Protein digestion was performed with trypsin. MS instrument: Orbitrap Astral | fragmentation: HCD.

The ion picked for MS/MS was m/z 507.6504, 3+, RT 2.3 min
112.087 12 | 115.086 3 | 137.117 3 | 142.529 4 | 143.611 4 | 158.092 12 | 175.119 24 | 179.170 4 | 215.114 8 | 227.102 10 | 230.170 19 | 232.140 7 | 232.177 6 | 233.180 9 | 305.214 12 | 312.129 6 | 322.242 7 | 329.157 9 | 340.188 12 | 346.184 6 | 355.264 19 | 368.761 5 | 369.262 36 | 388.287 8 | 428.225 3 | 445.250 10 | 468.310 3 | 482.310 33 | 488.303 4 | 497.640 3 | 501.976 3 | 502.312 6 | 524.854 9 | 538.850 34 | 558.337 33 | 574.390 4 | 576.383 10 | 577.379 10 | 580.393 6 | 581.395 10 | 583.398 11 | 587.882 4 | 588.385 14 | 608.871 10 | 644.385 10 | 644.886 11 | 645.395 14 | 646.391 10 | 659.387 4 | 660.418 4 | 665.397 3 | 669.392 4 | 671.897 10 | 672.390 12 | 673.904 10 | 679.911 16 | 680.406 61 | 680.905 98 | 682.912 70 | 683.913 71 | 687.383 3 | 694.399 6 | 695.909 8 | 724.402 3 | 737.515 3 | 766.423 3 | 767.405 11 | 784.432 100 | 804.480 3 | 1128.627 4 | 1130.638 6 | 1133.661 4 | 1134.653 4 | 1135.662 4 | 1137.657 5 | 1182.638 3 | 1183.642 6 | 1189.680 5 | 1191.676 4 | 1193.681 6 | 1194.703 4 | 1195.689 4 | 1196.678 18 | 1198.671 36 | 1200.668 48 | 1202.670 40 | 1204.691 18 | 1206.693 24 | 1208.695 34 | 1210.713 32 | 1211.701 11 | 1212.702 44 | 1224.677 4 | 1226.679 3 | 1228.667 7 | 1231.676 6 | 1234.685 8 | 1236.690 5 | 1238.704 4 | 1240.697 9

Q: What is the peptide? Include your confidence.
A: [TMTpro]-K[TMTpro]PELVNGR
Confidence in the match: 0.99

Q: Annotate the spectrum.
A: 112.09 -> immonium R-NH3; 158.09 -> y1-NH3; 175.12 -> y1; 215.11 -> y2-NH3; 232.14 -> y2; 305.21 -> cleaved tag; 329.16 -> y3-NH3; 340.19 -> PEL internal; 346.18 -> y3; 369.26 -> b1^2; 428.23 -> y4-NH3; 445.25 -> y4; 482.31 -> b3^2; 501.98 -> prec-NH3^3; 502.31 -> prec-NH3^3 iso1; 538.85 -> b4^2; 558.34 -> y5; 588.39 -> b5^2; 665.40 -> b7-NH3^2; 687.38 -> y6; 737.52 -> b1; 766.42 -> y7-H2O; 767.41 -> y7-NH3; 784.43 -> y7

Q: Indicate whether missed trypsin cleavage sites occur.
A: No site was missed.

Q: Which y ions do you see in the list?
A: y1, y2, y3, y4, y5, y6 and y7.

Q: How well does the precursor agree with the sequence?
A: We calculate m/z 507.6517, so the error is -2.5 ppm.